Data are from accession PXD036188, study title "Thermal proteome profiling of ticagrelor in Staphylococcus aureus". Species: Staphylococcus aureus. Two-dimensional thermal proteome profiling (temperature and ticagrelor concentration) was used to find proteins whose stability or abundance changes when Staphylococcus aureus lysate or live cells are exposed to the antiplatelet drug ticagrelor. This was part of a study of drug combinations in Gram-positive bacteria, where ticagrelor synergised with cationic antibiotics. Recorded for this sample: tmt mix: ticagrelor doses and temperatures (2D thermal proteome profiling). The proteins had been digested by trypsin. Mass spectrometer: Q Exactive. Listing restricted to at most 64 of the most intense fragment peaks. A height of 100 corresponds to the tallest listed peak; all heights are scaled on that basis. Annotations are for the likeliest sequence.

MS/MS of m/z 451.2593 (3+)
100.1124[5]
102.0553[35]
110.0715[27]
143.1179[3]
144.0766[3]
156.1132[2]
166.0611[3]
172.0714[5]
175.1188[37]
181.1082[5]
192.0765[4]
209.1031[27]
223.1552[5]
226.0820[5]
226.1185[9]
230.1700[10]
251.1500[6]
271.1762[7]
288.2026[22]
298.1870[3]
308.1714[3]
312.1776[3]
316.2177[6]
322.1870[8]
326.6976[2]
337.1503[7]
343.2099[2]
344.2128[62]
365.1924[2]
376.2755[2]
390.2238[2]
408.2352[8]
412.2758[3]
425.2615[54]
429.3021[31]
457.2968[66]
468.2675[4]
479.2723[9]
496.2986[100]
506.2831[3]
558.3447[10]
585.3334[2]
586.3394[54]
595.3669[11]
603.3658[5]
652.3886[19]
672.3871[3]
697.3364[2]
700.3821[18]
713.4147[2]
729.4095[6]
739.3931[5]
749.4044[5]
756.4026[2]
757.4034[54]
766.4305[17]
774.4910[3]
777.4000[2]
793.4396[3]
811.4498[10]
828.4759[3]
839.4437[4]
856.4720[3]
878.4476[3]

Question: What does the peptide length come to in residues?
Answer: Number of residues: 10.

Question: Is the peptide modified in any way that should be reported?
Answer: Yes, it bears a TMT 6/10/11-plex tag on the N-terminus.

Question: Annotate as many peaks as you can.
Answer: y1+ +R = 175.1188, y2+ +I = 288.2026, y3+ +H = 425.2615, y4+ +A = 496.2986, y5+ +V = 595.3669, y5++ = 298.1870, y6+ +G = 652.3886, y6++ = 326.6976, y7+ +N = 766.4305, b1+ +[+229.1629]-N = 344.2128, b2+ +I = 457.2968, b3+ +E = 586.3394, b4+ +N = 700.3821, b5+ +G = 757.4034, b6+ +V = 856.4720, y2-NH3+ = 271.1762, y3-NH3+ = 408.2352, y4-NH3+ = 479.2723, y7-NH3+ = 749.4044, y8-NH3+ = 878.4476, b5-H2O+ = 739.3931, b6-NH3+ = 839.4437, a1+ = 316.2177, a2+ = 429.3021, a3+ = 558.3447, a4+ = 672.3871, a5+ = 729.4095, a6+ = 828.4759, int NG-CO = 144.0766, int NG = 172.0714, int AH-CO = 181.1082, int AH = 209.1031, int HI-CO = 223.1552, int HI = 251.1500, int VAH = 308.1714, int AHI = 322.1870, int GVAH = 365.1924, immonium E = 102.0553, immonium H = 110.0715, cleaved tag = 230.1700

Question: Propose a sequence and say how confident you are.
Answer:
* [+229.1629]-NIENGVAHIR | 0.99

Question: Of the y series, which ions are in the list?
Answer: y1, y2, y3, y4, y5, y6 and y7.